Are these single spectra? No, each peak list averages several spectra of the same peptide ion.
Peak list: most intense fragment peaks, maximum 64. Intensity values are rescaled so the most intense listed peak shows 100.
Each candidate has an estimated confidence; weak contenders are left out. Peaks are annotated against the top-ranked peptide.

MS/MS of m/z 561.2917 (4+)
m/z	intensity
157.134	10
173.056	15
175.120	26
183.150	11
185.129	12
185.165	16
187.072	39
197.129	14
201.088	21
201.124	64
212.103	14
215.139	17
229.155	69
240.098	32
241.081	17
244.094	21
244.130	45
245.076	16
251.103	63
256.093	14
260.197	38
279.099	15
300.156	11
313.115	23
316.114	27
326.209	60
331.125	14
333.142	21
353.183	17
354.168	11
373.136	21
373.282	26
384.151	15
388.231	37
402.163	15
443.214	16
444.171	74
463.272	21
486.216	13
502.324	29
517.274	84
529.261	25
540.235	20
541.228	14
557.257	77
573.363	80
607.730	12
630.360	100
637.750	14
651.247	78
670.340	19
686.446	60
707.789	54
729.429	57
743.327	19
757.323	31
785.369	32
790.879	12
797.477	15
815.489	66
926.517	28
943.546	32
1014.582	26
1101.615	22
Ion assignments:
- b2+, 187.072
- internal GDA, 244.094
- y2+, 260.197
- b3+, 316.114
- internal GDAS, 331.125
- internal DEQ, 373.136
- y3+, 373.282
- internal ELAE, 443.214
- b4+, 444.171
- y8-H2O++, 463.272
- internal DEQI, 486.216
- y4+, 502.324
- a5+, 529.261
- b5-NH3+, 540.235
- b5+, 557.257
- y5+, 573.363
- b6+, 670.340
- y6+, 686.446
- b7+, 785.369
- y7-H2O+, 797.477
- y7+, 815.489
- y8-NH3+, 926.517
- y8+, 943.546
- y9+, 1014.582
- y10+, 1101.615
Interpretation: ADEQILDIGDASAQELAEILK (confident)
PTMs: none
Theoretical neutral mass: 2241.1376 Da
Bond coverage: 15 of 20
Order taken from the database: A1-D2, I8-A11, L20-K21

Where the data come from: Taxon: Escherichia coli. The spectra were recorded with HCD fragmentation.